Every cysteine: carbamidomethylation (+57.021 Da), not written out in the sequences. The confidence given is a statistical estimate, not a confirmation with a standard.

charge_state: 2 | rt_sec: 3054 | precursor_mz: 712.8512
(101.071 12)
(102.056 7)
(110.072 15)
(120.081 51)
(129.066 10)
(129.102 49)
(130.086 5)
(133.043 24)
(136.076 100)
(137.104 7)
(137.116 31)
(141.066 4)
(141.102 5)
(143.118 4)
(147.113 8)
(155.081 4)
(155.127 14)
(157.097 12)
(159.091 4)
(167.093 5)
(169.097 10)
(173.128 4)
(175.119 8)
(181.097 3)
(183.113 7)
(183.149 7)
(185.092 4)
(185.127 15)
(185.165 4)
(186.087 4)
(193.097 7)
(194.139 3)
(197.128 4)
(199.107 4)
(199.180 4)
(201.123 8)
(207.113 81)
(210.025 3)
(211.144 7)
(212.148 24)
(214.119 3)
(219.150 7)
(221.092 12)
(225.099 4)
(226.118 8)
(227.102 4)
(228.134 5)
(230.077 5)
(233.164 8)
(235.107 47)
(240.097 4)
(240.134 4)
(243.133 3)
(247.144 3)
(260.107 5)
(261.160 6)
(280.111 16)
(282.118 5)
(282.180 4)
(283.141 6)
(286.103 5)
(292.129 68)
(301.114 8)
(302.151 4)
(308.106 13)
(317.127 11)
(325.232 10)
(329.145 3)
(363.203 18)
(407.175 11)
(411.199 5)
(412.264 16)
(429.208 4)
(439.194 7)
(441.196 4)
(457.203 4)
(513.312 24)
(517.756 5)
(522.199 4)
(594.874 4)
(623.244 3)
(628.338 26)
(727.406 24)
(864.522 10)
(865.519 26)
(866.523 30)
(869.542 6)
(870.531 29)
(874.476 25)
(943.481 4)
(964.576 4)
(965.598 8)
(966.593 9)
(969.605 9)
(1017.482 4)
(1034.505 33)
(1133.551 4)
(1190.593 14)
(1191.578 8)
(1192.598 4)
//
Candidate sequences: {"AYGVCFVDTSLGK[+8.0142]": 0.99}
Modifications: a heavy SILAC label on K13; Precursor error: -1.3 ppm; Share of listed intensity explained: 64%; Cleavages seen: 11 of 12; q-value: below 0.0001; Protein match: DNA mismatch repair protein Msh6 (MSH6, P52701); Protein's organism: Homo sapiens
Peak identities: {"136.076": "Imm-Y", "207.113": "a2", "292.129": "b3", "120.081": "Imm-F", "129.102": "int(GV-CO)", "235.107": "b2", "1034.505": "y9", "137.116": "y1-H2O", "628.338": "y6", "874.476": "y8", "727.406": "y7", "133.043": "Imm-C(cam)", "513.312": "y5", "212.148": "y2", "412.264": "y4", "280.111": "int(CF-CO)", "1190.593": "y11", "155.127": "y1", "308.106": "int(CF)", "221.092": "int(YG)", "157.097": "int(GV)", "407.175": "int(VCF)", "317.127": "int(GVC)", "325.232": "y3", "201.123": "int(SL)", "183.113": "int(SL-H2O)", "193.097": "int(YG-CO)", "219.150": "int(FV-CO)", "260.107": "int(VC)", "517.756": "y9++", "522.199": "int(CFVD)", "1017.482": "y9-NH3", "173.128": "int(SL-CO)", "247.144": "int(FV)", "194.139": "y2-H2O"}

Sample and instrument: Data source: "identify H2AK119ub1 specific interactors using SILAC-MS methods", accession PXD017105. In terms of species, the sample is from Homo sapiens. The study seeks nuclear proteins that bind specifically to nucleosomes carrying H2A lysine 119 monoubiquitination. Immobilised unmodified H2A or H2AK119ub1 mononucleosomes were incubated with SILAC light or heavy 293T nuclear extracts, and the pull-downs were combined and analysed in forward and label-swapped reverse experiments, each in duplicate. Sample conditions: strain: HEK293T; material: nuclear extract pull-down; extract: mononucleosome pull-down, in-gel digest; bait: H2AK119ub1 mononucleosome and unmodified H2A mononucleosome mixed. Digested with trypsin. The peptide ions were fragmented by HCD; the mass spectrometer was Q Exactive.